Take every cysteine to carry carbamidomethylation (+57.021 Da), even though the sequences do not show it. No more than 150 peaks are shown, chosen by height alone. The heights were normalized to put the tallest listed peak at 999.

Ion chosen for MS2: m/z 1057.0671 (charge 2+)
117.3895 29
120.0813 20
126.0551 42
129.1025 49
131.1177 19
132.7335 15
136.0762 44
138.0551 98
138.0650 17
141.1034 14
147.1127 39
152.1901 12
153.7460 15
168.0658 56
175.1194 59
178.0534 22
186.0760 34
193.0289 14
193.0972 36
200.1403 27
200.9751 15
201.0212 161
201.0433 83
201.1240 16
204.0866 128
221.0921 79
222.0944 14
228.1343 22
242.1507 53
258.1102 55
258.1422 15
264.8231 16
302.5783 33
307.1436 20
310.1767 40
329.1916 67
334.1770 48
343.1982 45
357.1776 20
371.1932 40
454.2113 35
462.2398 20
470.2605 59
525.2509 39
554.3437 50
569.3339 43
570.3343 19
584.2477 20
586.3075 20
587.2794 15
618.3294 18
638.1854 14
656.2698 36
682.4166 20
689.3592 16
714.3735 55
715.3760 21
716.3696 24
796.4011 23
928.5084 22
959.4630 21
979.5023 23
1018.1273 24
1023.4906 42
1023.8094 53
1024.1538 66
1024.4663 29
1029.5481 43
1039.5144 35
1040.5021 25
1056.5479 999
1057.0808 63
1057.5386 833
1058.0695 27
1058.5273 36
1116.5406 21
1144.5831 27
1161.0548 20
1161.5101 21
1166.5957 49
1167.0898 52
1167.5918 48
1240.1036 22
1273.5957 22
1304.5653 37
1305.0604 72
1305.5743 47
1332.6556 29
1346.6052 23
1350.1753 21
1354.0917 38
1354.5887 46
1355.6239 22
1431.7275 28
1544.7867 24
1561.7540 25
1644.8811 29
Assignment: AADIVVLVDTHKQNEAVYK
Match probability: 0.99
Lower-ranked matches: none
PTMs: none
Molecular formula: C94H153N25O30
Monoisotopic mass: 2112.1215 Da
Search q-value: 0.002
Protein match: Apolipophorin (GEV33_014302, A0A8J6LD42)
Protein positions: 3058-3076
Order not shown by the fragments: A1-D3, D9-V17
Marked peaks: 129.1025 y1-H2O, 136.0762 Imm-Y, 147.1127 y1, 258.1102 b3, 310.1767 y2, 343.1982 a4, 371.1932 b4, 470.2605 b5, 569.3339 b6, 570.3343 b6 iso1, 682.4166 b7, 716.3696 y12^2+, 928.5084 y16^2+, 1332.6556 y11, 1431.7275 y12, 1544.7867 y13

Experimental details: The sample under study is from Tenebrio molitor. Recorded for this sample: material: ovary; time: 1 days post-eclosion. Peptides were generated by digestion with trypsin. Precursors were fragmented using HCD; instrument: Q Exactive HF.